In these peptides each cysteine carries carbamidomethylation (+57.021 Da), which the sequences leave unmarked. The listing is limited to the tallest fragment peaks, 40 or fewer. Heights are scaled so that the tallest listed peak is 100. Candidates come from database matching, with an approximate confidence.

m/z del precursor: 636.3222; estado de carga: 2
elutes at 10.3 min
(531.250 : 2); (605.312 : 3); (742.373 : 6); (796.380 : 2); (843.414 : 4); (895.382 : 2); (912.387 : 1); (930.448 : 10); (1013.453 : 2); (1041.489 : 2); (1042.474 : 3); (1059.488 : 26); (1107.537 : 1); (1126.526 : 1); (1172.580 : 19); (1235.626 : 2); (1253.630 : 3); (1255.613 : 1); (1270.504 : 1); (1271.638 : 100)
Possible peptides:
1. VLESTHEDTIK	99%
Calculated mass: 1270.6405 Da; Precursor error: -8.4 ppm; Explained intensity: 92%; Backbone bonds with an ion: 7 of 10; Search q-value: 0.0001; Source protein: F-actin-capping protein subunit alpha (PDIGIT_LOCUS5241, A0A9W4U9P4); Protein positions: 101-111; Species: Periconia digitata; Observed mass: 1270.630 Da
What each peak is: {"y5": 605.312, "y6 +H": 742.373, "y7 +T": 843.414, "y8 +S": 930.448, "y9 +E": 1059.488, "y10 +L": 1172.580, "b7": 796.380, "y9-H2O": 1041.489, "y9-NH3": 1042.474, "b10-H2O": 1107.537, "p": 1271.638}

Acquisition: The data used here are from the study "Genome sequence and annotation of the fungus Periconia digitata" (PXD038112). Sample origin: Periconia digitata. Proteins were proteolysed with trypsin. The instrument used was timsTOF Pro.